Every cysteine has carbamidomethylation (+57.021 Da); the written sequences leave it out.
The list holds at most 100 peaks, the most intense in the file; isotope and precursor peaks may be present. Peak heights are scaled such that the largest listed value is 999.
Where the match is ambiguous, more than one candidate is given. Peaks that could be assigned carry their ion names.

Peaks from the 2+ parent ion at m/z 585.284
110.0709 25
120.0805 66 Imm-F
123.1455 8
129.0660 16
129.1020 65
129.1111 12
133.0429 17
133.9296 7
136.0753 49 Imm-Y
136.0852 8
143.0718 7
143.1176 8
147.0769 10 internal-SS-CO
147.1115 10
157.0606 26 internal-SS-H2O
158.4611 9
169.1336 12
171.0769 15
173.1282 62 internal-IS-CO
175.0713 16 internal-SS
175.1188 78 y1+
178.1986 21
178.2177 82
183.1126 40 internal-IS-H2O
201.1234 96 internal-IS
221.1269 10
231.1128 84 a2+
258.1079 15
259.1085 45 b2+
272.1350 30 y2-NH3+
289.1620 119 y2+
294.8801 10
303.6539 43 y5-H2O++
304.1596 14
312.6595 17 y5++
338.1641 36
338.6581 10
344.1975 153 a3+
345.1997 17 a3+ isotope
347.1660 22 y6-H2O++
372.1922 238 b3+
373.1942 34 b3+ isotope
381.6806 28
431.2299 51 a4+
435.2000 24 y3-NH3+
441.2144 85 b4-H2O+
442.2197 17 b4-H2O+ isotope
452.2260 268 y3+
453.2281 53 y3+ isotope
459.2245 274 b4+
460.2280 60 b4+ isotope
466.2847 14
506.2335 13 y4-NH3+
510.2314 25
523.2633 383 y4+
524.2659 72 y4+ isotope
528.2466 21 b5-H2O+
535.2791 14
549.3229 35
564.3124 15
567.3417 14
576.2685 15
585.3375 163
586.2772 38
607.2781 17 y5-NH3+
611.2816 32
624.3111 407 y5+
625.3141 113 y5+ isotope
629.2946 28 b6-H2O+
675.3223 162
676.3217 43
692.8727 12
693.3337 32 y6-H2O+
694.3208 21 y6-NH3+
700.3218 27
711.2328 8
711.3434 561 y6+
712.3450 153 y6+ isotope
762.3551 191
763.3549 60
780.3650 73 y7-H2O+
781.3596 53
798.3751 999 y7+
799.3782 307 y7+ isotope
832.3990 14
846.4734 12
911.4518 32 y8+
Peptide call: [-17.0265]-QFISSTAYNR 99%
Modified residues: cyclisation to pyroglutamate on the N-terminus; Molecular formula: C52H76N14O17; Monoisotopic mass: 1168.5513 Da; Share of listed intensity explained: 79%; Bond coverage: 8 of 9; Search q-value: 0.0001; Observed mass: 1168.553 Da; Residues whose order the peaks leave open: Q1-F2

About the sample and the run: The sample was prepared from Macaca mulatta. Conditions of this sample: material: depleted plasma; health: cortical injury of primary motor cortex; time: 14 days after injury (before second infusion). Proteins were cut into peptides with trypsin. Acquisition: HCD on Orbitrap Fusion Lumos.